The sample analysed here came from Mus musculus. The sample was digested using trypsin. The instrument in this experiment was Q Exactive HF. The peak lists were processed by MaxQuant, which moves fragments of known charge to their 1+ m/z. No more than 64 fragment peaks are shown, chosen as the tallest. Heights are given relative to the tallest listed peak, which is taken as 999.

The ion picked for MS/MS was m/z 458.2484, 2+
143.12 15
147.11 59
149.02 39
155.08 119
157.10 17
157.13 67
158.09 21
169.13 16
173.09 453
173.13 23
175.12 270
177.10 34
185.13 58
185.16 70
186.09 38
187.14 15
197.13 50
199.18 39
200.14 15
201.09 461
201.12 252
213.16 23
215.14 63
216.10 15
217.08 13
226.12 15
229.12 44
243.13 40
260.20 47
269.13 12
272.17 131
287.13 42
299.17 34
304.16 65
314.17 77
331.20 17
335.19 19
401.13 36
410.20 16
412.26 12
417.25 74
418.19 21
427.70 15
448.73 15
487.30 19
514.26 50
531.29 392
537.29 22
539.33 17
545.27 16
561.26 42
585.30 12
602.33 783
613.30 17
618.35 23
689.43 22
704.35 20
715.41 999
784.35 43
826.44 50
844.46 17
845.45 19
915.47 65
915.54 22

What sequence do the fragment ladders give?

In neutral form, the 2+ precursor at m/z 458.2484 has a mass of 914.482 Da.

y-ion ladder, read starting at the C-terminus, from H2O plus a proton (19.018):
y1 175.12: +156.10 = R
y2 304.16: +129.04 = E
y3 417.25: +113.09 = L/I
y4 531.29: +114.04 = N
y5 602.33: +71.04 = A
y6 715.41: +113.08 = L/I
y7 844.46: +129.05 = E
What is left from the last y ion to MH+: 71.03 = A

Start at 1.007 (a proton) and follow the b series from the N-terminus:
b2 201.09: +200.08 = a gap consistent with A + E
b3 314.17: +113.08 = L/I

This spectrum was matched to AELANIER, which has a computed mass of 914.482 Da. The mass differences alone cannot distinguish L from I.

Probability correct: 0.99
Assigned peaks:
175.12 → y1
304.16 → y2
417.25 → y3
531.29 → y4
602.33 → y5
715.41 → y6
844.46 → y7
201.09 → b2
314.17 → b3
158.09 → y1-NH3
287.13 → y2-NH3
514.26 → y4-NH3
585.30 → y5-NH3
826.44 → y7-H2O
173.09 → a2
157.13 → int. LA-CO
185.13 → int. LA
186.09 → int. AN
215.14 → int. EL-CO
243.13 → int. EL
299.17 → int. LAN
412.26 → int. LANI